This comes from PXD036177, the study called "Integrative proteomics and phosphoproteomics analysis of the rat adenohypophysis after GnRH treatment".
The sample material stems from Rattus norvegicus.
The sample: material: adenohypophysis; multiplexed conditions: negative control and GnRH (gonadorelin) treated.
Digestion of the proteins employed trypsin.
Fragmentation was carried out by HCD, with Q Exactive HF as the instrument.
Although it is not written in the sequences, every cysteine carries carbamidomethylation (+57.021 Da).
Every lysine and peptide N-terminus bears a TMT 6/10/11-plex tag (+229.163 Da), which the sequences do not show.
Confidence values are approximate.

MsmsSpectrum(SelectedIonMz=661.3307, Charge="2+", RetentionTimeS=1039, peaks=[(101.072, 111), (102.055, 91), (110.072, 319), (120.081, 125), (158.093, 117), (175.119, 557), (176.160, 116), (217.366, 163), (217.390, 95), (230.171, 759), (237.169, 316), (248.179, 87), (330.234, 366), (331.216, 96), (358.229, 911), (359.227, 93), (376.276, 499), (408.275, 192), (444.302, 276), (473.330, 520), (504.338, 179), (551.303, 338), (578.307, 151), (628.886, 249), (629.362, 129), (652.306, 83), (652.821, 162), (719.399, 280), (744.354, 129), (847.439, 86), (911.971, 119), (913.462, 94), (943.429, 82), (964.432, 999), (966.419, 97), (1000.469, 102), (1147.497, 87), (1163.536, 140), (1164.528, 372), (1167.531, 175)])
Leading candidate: QPCEQAGFR (fairly confident)
Modifications: only the fixed ones
Chemical formula: C53[13C]4H89N16[15N]O17S
Mass error: +1.6 ppm
Bonds covered: 4 of 8
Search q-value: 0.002
Measured neutral mass: 1320.647 Da
Annotated peaks: y8 at 964.432; b1 at 358.229; intact tag at 230.171; y1 at 175.119; a1 at 330.234; prec-NH3++ at 652.821; y5 at 578.307; b4 at 744.354; imm. F at 120.081; y1-NH3 at 158.093; imm. Q at 101.072; b7 at 1000.469; imm. E at 102.055